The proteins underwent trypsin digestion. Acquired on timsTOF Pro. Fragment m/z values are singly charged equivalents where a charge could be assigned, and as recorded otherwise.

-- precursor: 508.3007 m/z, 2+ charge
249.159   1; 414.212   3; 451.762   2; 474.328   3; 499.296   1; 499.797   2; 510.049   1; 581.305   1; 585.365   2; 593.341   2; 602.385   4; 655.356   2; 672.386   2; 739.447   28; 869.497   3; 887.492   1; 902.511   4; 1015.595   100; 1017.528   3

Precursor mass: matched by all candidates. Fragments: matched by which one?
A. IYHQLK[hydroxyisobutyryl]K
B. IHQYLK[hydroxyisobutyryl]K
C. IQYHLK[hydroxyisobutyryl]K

IYHQLK[hydroxyisobutyryl]K, choice A.

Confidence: 0.90
Marked peaks: 249.16: a2 | 414.21: b3 | 451.76: y6++ | 474.33: y3 | 499.30: p-H2O++ | 585.37: y4-NH3 | 593.34: internal-HQLK[hydroxyisobutyryl] | 602.39: y4 | 655.36: b5 | 739.45: y5 | 869.50: b6 | 902.51: y6 | 1015.60: p